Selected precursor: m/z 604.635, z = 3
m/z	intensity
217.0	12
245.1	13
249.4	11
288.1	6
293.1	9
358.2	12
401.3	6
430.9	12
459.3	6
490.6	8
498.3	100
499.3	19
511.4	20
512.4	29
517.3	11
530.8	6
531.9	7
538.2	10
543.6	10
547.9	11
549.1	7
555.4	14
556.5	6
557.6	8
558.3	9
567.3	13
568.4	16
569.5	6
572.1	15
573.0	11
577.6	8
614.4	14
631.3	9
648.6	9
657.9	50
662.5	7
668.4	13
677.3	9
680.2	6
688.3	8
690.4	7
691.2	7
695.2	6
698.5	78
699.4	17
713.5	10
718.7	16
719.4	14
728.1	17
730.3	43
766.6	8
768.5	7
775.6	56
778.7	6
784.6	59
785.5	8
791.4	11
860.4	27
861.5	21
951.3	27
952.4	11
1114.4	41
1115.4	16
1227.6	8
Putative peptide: MILTGDC[+57.0215]C[+57.0215]YLSPLLR (99%)
Modifications: carbamidomethylation on C7 and carbamidomethylation on C8
Elemental formula: C78H130N20O23S3
Backbone bonds with an ion: 11 of 14
Measured neutral mass: 1810.883 Da
Order not shown by the fragments: M1-I2, G5-D6, L14-R15
Marked peaks:
498.3	y4
698.5	y6
784.6	y13++
775.6	y13-H2O++
657.9	b11++
1114.4	b9
951.3	b8
511.4	y8++
499.3	y4 13C
699.4	y6 13C
728.1	y12++
1115.4	b9 13C
568.4	y5-NH3
614.4	b10++
567.3	y5-H2O
668.4	y11-H2O++
245.1	b2
358.2	b3
791.4	b7
952.4	b8 13C
631.3	b6
677.3	y11++
1227.6	b10
557.6	b9++
569.5	y5-NH3 13C
401.3	y3
459.3	b4
288.1	y2

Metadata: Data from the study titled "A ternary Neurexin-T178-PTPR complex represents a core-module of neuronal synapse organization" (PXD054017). The study covers Mus musculus and Rattus norvegicus. Protease for the digest: trypsin. Which fragmentation method? CID. Fragment tolerance: 0.5 m/z.